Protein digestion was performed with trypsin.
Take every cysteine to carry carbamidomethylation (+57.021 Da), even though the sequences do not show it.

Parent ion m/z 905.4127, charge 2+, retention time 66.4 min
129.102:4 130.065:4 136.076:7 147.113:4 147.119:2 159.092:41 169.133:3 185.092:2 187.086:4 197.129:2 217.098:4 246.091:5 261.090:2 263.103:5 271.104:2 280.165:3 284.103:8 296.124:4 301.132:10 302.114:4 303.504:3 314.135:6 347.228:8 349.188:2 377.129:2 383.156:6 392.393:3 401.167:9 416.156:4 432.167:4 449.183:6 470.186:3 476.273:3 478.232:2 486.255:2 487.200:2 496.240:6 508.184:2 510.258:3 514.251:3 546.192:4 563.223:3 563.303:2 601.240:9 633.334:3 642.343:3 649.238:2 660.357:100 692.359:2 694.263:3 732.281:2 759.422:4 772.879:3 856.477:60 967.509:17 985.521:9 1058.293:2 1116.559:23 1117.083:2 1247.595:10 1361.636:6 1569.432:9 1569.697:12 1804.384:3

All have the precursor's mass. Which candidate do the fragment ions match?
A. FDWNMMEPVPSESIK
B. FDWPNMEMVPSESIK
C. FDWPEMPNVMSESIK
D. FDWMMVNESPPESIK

A, sequence FDWNMMEPVPSESIK. Looking at matched b and y ions, we get 15 for A, 10 for B, 7 for C and 6 for D.

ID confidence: secure
Annotated peaks: 129.102 y1-H2O, 147.113 y1, 159.092 imm W, 169.133 int(PV-CO), 185.092 int(PS), 197.129 int(PV), 246.091 int(NM), 261.090 int(ME), 263.103 b2, 296.124 int(PSE-H2O), 302.114 int(DW), 314.135 int(PSE), 347.228 y3, 377.129 int(NMM), 401.167 int(PSES), 416.156 int(DWN), 432.167 int(WNM), 449.183 b3, 476.273 y4, 510.258 int(PVPSE), 514.251 int(PSESI), 546.192 b4-NH3, 563.223 b4, 563.303 y5, 642.343 y6-H2O, 660.357 y6, 694.263 b5, 759.422 y7, 856.477 y8, 967.509 y9-H2O, 985.521 y9, 1116.559 y10, 1247.595 y11, 1361.636 y12